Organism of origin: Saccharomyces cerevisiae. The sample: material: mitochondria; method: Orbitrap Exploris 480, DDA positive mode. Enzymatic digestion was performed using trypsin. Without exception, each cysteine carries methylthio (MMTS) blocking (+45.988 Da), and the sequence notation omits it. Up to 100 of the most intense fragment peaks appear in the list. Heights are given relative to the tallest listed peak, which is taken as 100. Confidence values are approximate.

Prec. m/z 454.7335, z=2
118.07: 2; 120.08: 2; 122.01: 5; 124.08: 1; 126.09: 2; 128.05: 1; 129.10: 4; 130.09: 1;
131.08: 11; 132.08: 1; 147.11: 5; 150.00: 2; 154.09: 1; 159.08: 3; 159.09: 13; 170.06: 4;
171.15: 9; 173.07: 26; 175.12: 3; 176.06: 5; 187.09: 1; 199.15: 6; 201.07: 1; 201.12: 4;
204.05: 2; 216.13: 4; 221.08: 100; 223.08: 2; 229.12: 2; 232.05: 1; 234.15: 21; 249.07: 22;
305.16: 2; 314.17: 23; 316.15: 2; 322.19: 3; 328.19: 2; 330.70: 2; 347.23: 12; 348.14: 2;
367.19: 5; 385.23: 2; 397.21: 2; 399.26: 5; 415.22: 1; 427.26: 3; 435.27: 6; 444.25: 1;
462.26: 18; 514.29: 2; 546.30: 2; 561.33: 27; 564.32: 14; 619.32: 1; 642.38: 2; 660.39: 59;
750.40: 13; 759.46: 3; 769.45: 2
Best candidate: CVVVDISK (0.99)
Chemical formula: C38H69N9O12S2
Calculated monoisotopic mass: 907.4507 Da
Error: +1.9 ppm
Bond coverage: 7 of 7
Observed mass: 907.452 Da
Peptide ends: one end was not made by the enzyme
Order not fixed by the main ion series: none
Fragment ions: 221.08 is a2+ | 660.39 is y6+ | 561.33 is y5+ | 314.17 is internal-VVD | 249.07 is b2+ | 234.15 is y2+ | 462.26 is y4+ | 347.23 is y3+ | 171.15 is internal-VV-CO | 199.15 is internal-VV | 122.01 is a1+ | 147.11 is y1+ | 201.12 is internal-IS | 129.10 is y1-H2O+ | 216.13 is y2-H2O+ | 759.46 is y7+ | 322.19 is y6-NH3++ | 427.26 is internal-VVDI | 348.14 is b3+ | 328.19 is internal-VDI | 316.15 is internal-DIS | 229.12 is internal-DI | 330.70 is y6++ | 642.38 is y6-H2O+ | 130.09 is y1-NH3+ | 415.22 is internal-VDIS | 444.25 is y4-H2O+